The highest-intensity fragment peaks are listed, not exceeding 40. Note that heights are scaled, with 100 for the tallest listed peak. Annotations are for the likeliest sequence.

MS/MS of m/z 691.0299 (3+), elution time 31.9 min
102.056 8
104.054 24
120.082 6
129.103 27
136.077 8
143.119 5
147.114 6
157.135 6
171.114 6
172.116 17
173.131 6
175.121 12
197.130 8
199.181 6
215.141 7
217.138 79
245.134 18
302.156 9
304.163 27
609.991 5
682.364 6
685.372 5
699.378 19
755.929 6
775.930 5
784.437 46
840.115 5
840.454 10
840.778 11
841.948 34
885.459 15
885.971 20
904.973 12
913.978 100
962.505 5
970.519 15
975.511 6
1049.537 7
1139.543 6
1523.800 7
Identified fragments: y(1) = 175.12, y(2) = 304.16, y(12)^2+ = 699.38, y(13)^2+ = 755.93, y(14)^2+ = 784.44, y(15)^2+ = 841.95, y(16)^2+ = 885.46, y(17)^2+ = 913.98, y(18)^2+ = 970.52, b(2) = 245.13, b(3) = 302.16, y(14)-NH3^2+ = 775.93, y(17)-H2O^2+ = 904.97, a(2) = 217.14, int LG-CO = 143.12, int LG = 171.11, int TI-H2O = 197.13, int TI = 215.14, imm. E = 102.06, imm. M = 104.05
Sequence: MLGSN[+0.9840]GISLLHTITGRDER
Assignment confidence: 99%
Explained intensity: 72% | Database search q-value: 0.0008 | Precursor neutral mass: 2070.068 Da

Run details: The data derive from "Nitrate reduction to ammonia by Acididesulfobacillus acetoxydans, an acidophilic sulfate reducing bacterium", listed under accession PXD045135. The sample was obtained from Acididesulfobacillus acetoxydans. The sample: strain: DSM 29876; material: cells; medium: anoxic basal medium with glycerol and yeast extract; time: mid-exponential phase; treatment: nitrate as electron acceptor (20 mM nitrate). Digestion of the proteins employed trypsin. The measurements used Orbitrap Exploris 480 as the mass spectrometer and HCD for fragmentation.